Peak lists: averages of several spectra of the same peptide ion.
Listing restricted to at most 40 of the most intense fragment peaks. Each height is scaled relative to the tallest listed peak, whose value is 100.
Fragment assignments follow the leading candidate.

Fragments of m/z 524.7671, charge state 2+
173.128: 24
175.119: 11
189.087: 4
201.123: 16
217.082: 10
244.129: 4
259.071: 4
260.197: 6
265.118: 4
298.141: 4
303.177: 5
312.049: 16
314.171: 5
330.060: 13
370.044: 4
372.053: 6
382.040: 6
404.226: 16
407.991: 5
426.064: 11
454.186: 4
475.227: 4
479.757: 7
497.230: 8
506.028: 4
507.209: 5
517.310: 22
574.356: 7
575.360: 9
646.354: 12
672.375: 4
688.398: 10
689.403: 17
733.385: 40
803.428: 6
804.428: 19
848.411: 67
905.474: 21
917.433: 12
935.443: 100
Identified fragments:
y1+ 175.12
y2+ 303.18
y3+ 404.23
y4+ 517.31
y5+ 646.35
y6+ 733.39
y7+ 848.41
y8+ 935.44
b2+ 201.12
y8-H2O+ 917.43
b3-H2O+ 298.14
a2+ 173.13
int. SE-CO 189.09
int. SE 217.08
Candidate sequences:
#1 ISDSELTQR - 0.99
PTMs: none
Formula: C42H73N13O18
Monoisotopic mass: 1047.5197 Da
Share of listed intensity explained: 62%
Organism: Escherichia coli
Order taken from the database: none

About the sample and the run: Source organism: Escherichia coli. The peptide ions were fragmented by HCD.